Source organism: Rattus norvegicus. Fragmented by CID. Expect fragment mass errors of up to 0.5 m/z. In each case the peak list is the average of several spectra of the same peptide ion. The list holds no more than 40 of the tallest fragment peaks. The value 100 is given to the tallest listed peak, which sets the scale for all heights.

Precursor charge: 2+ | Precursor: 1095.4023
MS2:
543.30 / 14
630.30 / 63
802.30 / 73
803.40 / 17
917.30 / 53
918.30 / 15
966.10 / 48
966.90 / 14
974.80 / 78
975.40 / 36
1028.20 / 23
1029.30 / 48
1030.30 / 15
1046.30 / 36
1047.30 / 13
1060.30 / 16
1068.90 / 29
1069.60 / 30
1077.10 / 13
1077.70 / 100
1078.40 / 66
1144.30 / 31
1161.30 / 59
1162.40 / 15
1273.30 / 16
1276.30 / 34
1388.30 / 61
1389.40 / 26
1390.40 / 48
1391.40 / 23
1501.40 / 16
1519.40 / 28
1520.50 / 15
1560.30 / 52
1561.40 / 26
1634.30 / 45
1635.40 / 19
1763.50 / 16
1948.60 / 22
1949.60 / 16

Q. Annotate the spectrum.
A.
  543.30 y5
  630.30 y6
  802.30 y8
  917.30 y9
  1046.30 y10
  1161.30 y11
  1276.30 y12
  1390.40 y13
  1519.40 y14
  1634.30 y15
  1763.50 y16
  1948.60 y18
  974.80 y18(2+)
  1029.30 b9
  1144.30 b10
  1273.30 b11
  1388.30 b12
  1028.20 y10-H2O
  1501.40 y14-H2O
  803.40 y8 M+1
  918.30 y9 M+1
  1030.30 b9 M+1
  1047.30 y10 M+1
  1162.40 y11 M+1
  1389.40 b12 M+1
  1391.40 y13 M+1
  1520.50 y14 M+1
  1635.40 y15 M+1
  1949.60 y18 M+1

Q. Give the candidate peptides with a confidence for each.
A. LQGQEDENDDEDGDSSENGH
Match confidence: confident

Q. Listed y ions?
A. y5, y6, y8, y9, y10, y11, y12, y13, y14, y15, y16 and y18.